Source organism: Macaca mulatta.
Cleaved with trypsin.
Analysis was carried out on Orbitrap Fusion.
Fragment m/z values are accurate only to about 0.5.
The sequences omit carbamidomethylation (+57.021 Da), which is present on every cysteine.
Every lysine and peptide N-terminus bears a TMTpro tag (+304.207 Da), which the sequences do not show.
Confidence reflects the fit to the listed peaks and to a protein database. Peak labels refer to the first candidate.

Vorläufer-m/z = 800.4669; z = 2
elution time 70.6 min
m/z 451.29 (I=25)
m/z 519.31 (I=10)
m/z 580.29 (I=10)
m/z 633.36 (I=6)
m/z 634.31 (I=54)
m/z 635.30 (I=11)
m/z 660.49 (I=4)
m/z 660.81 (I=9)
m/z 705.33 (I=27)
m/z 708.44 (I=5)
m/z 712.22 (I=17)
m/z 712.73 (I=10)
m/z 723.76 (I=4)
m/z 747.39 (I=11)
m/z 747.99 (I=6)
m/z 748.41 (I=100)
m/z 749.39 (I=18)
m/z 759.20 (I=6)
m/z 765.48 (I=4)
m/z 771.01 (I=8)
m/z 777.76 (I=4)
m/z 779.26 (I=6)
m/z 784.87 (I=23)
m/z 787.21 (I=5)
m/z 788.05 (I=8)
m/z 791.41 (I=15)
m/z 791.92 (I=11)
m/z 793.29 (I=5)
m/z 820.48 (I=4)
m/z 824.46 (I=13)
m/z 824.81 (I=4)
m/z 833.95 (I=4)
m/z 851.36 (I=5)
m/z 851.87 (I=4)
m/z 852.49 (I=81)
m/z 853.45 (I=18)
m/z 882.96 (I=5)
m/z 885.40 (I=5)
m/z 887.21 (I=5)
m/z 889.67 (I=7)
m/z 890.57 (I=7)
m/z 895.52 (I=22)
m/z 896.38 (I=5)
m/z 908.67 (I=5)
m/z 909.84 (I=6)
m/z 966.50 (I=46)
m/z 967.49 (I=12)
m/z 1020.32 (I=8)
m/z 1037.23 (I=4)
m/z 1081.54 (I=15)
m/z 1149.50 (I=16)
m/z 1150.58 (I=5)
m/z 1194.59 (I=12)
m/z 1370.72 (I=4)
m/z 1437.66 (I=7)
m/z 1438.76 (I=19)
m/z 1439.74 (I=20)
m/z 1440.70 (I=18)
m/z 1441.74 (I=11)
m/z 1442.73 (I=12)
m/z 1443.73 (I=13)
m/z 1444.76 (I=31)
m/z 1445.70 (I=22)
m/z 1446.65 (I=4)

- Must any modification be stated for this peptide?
  Negative.

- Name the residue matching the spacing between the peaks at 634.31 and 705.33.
  The spacing comes out at 71.02. That corresponds to alanine (A), residue mass 71.04.

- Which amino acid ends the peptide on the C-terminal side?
  That is lysine (K).

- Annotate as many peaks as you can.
  451.29 y(1)
519.31 b(2)
580.29 y(2)
633.36 y(3)-H2O
634.31 b(3)
635.30 b(3)+i
705.33 b(4)
748.41 y(4)
749.39 y(4)+i
791.41 prec-H2O^2
824.46 a(5)
852.49 b(5)
853.45 b(5)+i
895.52 y(5)
896.38 y(5)+i
966.50 y(6)
967.49 y(6)+i
1081.54 y(7)
1149.50 b(8)
1150.58 b(8)+i
1194.59 y(8)

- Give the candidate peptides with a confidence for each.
  TLDAFPAEK
Confidence: very strong
Not ruled out: none

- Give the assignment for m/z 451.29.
  m/z 451.29 is identified as y(1), representing the last residue (K), charge 1+.